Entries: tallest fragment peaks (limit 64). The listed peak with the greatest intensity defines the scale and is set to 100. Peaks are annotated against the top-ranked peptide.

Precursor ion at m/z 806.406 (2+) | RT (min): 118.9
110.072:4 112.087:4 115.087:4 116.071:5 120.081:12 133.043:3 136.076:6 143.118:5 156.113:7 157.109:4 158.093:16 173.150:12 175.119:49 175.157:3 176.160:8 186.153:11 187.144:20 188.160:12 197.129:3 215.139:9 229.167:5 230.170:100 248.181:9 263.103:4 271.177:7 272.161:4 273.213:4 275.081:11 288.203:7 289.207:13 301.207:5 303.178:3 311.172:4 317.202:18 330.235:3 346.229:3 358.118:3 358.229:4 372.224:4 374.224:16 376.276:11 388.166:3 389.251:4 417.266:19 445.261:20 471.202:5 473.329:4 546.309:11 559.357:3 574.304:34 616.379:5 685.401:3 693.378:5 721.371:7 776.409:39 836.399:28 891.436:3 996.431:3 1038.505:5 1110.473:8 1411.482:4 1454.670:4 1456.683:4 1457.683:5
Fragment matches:
* 175.119 = y1 +R
* 288.203 = y2 +I
* 389.251 = y3 +T
* 559.357 = y5 +GL
* 616.379 = y6 +G
* 776.409 = y7 +C(cam)
* 891.436 = y8 +D
* 1038.505 = y9 +F
* 317.202 = b1 +(tmt)-S
* 374.224 = b2 +G
* 445.261 = b3 +A
* 574.304 = b4 +E
* 721.371 = b5 +F
* 836.399 = b6 +D
* 996.431 = b7 +C(cam)
* 1110.473 = b9 +GG
* 157.109 = y1-H2O
* 158.093 = y1-NH3
* 271.177 = y2-NH3
* 372.224 = y3-NH3
* 289.207 = a1
* 346.229 = a2
* 417.266 = a3
* 546.309 = a4
* 693.378 = a5
* 187.144 = internal LT-CO
* 197.129 = internal LT-H2O
* 215.139 = internal LT
* 263.103 = internal FD
* 272.161 = internal GLT
* 275.081 = internal C(cam)GG
* 388.166 = internal C(cam)GGL
* 112.087 = imm R-NH3
* 120.081 = imm F
* 133.043 = imm C(cam)
* 230.170 = tag ion
Rank 1: (tmt)-SGAEFDC(cam)GGLTIR
Confidence: 0.99
Modified residues: a TMT 6/10/11-plex tag on the N-terminus and carbamidomethylation on C7
Elemental formula: C65[13C]4H111N18[15N]O23S
Share of listed intensity explained: 76%
Bonds covered: 12 of 12
Neutral mass: 1610.797 Da

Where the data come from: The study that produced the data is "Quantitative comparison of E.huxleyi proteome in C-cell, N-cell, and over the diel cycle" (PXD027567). This one is from Emiliania huxleyi. Digest: trypsin. Fragmentation by HCD; spectra measured on Q Exactive HF.